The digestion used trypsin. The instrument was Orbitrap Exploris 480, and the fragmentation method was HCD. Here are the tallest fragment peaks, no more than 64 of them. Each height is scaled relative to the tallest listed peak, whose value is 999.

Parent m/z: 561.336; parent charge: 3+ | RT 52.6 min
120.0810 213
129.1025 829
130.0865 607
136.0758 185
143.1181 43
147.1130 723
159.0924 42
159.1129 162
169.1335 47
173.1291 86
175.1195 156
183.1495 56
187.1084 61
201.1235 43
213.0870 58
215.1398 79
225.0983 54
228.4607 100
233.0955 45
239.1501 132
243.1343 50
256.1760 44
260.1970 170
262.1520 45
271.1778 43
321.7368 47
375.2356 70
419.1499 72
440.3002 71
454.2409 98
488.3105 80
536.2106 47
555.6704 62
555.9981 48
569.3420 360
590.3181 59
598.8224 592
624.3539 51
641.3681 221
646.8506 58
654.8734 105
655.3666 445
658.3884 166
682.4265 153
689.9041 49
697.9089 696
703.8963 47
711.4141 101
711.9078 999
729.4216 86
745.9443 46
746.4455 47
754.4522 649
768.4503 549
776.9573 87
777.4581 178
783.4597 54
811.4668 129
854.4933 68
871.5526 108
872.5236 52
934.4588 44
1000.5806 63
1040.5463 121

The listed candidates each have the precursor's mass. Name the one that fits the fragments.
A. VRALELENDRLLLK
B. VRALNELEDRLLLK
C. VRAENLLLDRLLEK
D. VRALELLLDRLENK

Answer A: VRALELENDRLLLK.

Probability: 99%
Fragment annotation:
120.0810: b2-NH3++
129.1025: y1-H2O
130.0865: y1-NH3
147.1130: y1
215.1398: int. LE-CO
239.1501: b2-NH3
243.1343: int. LE
256.1760: b2
260.1970: y2
321.7368: y5++
440.3002: b4
569.3420: b5
598.8224: b10++
646.8506: b11-NH3++
655.3666: b11++
682.4265: b6
711.9078: b12++
768.4503: b13++
783.4597: y13-NH3++
811.4668: b7
1000.5806: y8
1040.5463: b9